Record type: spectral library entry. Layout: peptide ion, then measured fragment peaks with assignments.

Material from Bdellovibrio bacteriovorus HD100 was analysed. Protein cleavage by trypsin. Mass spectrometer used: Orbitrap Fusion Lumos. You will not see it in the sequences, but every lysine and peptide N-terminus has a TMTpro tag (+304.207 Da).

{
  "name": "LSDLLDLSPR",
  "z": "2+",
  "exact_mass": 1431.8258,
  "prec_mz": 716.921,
  "m_z": [212.14,226.82,229.12,230.17,233.18,255.14,272.17,304.23,305.21,316.15,324.17,341.19,342.18,342.20,359.20,367.22,390.30,418.30,423.77,429.23,442.28,454.28,472.29,491.28,505.33,544.26,570.29,587.31,604.36,620.36,620.42,689.45,695.91,700.40,701.91,705.45,707.91,733.44,804.42,813.48,846.52,911.48,928.51,961.55,1015.54,1074.64,1128.63,1143.65,1161.67,1182.63,1185.64,1203.67,1254.67,1260.69,1271.70,1275.71,1277.71,1300.69,1302.70,1303.70,1306.71],
  "RelativeIntensity": [2.2,10.9,1.9,4.0,2.7,17.3,8.7,1.2,4.8,2.1,1.5,1.0,6.4,1.5,7.4,1.6,7.6,13.8,2.9,1.9,3.0,4.4,100.0,5.0,3.7,2.2,2.4,4.8,8.4,27.9,1.4,2.1,1.4,2.8,4.6,1.5,5.8,17.9,1.3,40.9,7.3,1.7,4.2,50.6,14.8,5.1,3.4,3.0,7.3,1.5,1.4,7.6,10.3,5.6,70.8,57.9,44.9,4.4,1.4,3.9,2.5],
  "ann": ["","","int DL","","","y2-NH3","y2","","tag ion","int SDL","","y3-H2O","y3-NH3","int DLL","y3","","a1","b1","","int SDLL","","y4-H2O","y4","","b2","","y5-NH3","y5","","b3","","","","y6","","a4","prec-H2O++","b4","","y7","b5","y8-NH3","y8","b6","y9","b7","","b8-H2O","b8","","","","","","","","","","","",""]
}
Estimated confidence: 0.99

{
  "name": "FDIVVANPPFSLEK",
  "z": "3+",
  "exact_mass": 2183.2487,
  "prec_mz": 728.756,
  "m_z": [120.08,217.13,224.91,226.82,226.83,230.17,233.18,235.11,243.43,245.13,285.16,305.21,314.15,314.19,332.16,340.70,342.18,388.29,390.23,411.20,429.21,439.77,451.32,452.28,475.79,496.29,512.80,552.32,561.33,567.31,580.36,652.39,671.34,679.39,680.39,693.45,735.48,745.47,751.47,762.47,778.46,779.46,850.54,878.53,927.55,949.56,960.51,964.53,966.53,1006.59,1018.59,1024.60,1035.61,1063.61,1121.65,1377.74,1530.27,2213.08,2248.93],
  "RelativeIntensity": [5.3,5.7,1.6,26.8,6.4,4.1,3.4,1.8,1.6,4.0,2.0,5.0,5.0,3.9,3.2,2.7,6.0,2.2,10.7,9.0,6.9,9.4,32.5,8.7,3.1,2.2,14.3,6.2,79.3,45.9,39.0,6.8,5.7,2.8,69.9,16.5,1.5,2.6,7.0,3.3,3.4,100.0,1.7,32.2,9.4,26.7,6.4,3.8,3.2,3.7,3.3,27.5,3.8,21.0,17.8,1.6,1.6,1.7,1.5],
  "ann": ["immonium F","int PF-CO","","","","","","int FS","","int PF","int VAN","tag ion","int PFS-H2O","","int PFS","","int PPF","","","","int PPFS","","y1","b1","","","y6++","y7-H2O++","y7++","b2","y2","a3","int PPFSLE","","b3","y3","","","a4","y4-H2O","","b4","","b5","y5","b6","","","","y6-H2O","","y6","a7","b7","y7","","","",""]
}
Estimated confidence: 0.99

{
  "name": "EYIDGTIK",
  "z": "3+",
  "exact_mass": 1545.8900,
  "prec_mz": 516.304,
  "m_z": [136.08,210.09,226.82,228.10,229.12,230.17,233.18,238.08,256.09,274.10,282.71,305.21,323.17,333.21,341.18,352.74,355.71,388.29,392.18,392.73,406.26,419.25,433.25,434.26,450.32,451.32,461.30,502.79,564.40,569.32,579.31,596.32,597.32,604.36,625.87,665.45,671.92,675.40,682.41,693.38,704.46,710.40,712.91,719.39,722.47,727.43,745.22,819.49,825.43,837.50,861.47,882.45,907.53,939.49,955.50,964.88,965.49,983.50,1521.80],
  "RelativeIntensity": [5.5,2.5,15.1,3.9,2.5,4.1,2.5,1.7,3.3,1.7,2.2,7.0,1.3,1.7,1.2,2.2,2.2,2.5,1.3,1.1,2.9,1.1,1.4,38.1,5.6,100.0,2.5,2.2,25.6,9.2,3.1,3.8,75.0,1.2,1.1,2.3,1.2,1.3,5.9,1.1,3.6,18.6,1.1,2.2,3.3,1.2,1.7,3.5,15.1,3.4,1.1,11.5,1.0,1.4,2.5,1.2,11.2,6.0,1.3],
  "ann": ["immonium Y","","","","int ID","","","","int DGT-H2O","int DGT","y2++","tag ion","","","","y4-H2O++","","","int YID","","a1","y5++","","b1","","y1","","","y2","a2","b2-H2O","","b2","","","y3","","","a3","","y4-H2O","b3","","","y4","","","y5-H2O","b4","y5","","b5","","","a6","","b6-H2O","b6",""]
}
Estimated confidence: 0.99